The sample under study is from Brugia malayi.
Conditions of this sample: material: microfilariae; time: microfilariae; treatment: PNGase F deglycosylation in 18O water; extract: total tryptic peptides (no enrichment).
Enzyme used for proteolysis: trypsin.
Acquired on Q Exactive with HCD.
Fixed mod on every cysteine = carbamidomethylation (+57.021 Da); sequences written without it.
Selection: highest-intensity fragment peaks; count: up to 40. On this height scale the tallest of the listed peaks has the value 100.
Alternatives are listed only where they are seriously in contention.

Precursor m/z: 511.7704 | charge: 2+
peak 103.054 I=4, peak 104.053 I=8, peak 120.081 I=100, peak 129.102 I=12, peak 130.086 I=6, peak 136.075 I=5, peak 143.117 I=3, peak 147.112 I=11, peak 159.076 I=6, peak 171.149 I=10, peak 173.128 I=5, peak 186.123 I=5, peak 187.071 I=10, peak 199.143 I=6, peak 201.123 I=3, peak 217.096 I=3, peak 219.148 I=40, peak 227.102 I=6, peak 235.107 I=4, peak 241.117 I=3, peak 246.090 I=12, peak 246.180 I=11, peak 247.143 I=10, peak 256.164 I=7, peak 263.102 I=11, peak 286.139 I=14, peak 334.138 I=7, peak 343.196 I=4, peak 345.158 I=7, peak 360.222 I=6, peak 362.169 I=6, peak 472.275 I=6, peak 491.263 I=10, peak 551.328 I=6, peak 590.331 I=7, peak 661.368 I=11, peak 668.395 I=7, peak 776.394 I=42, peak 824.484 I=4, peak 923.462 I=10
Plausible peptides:
1. VFDAVMNVK | 99%
PTMs: none
Chemical formula: C46H75N11O13S
Calculated mass: 1021.5267 Da
Intensity explained: 81%
Bond coverage: 8 of 8
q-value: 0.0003
From protein: BMA-EEF-2 (bma-eef-2, A0A0H5S693)
Position in protein: 294-302
Residues whose order the peaks leave open: none
Fragment ions: [(104.053, "imm(M)"), (120.081, "imm(F)"), (129.102, "y(1)-H2O"), (130.086, "y(1)-NH3"), (147.112, "y(1)"), (159.076, "internal DA-CO"), (187.071, "internal DA"), (219.148, "a(2)"), (235.107, "internal FD-CO"), (246.090, "internal MN"), (246.180, "y(2)"), (247.143, "b(2)"), (263.102, "internal FD"), (286.139, "internal DAV"), (334.138, "internal FDA"), (343.196, "y(3)-NH3"), (345.158, "internal VMN"), (360.222, "y(3)"), (362.169, "b(3)"), (491.263, "y(4)"), (590.331, "y(5)"), (661.368, "y(6)"), (776.394, "y(7)"), (923.462, "y(8)")]